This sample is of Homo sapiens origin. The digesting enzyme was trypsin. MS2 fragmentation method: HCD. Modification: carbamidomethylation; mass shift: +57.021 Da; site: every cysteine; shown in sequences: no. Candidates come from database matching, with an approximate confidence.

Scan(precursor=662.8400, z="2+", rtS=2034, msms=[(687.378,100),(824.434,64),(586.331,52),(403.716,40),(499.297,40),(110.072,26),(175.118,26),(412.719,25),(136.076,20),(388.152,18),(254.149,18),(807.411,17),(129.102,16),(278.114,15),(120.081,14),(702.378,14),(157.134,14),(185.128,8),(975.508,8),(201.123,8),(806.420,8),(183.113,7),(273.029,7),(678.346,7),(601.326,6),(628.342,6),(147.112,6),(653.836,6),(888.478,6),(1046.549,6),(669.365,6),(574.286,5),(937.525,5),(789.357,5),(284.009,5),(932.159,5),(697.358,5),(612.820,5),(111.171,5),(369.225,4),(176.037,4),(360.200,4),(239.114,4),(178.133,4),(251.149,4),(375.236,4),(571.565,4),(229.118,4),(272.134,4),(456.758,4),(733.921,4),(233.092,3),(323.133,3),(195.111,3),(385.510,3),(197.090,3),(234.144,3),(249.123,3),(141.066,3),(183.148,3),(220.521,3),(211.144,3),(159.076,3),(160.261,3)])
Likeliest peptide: [+43.0058]-LACIHTSPLNR, near certain
PTMs: carbamylation on the N-terminus
Molecular formula: C55H93N19O17S
Calculated mass: 1323.6718 Da
Precursor mass error: -4.8 ppm
Order not fixed by the main ion series: L1-C3, P8-N10
Assigned peaks: 110.07 imm(H); 129.10 a1; 175.12 y1; 183.15 int(PL-CO); 211.14 int(PL); 239.11 int(HT); 251.15 int(IH); 272.13 y2-NH3; 403.72 y7-H2O++; 412.72 y7++; 499.30 y4; 586.33 y5; 653.84 precursor-H2O++; 669.37 y6-H2O; 687.38 y6; 806.42 y7-H2O; 807.41 y7-NH3; 824.43 y7; 937.53 y8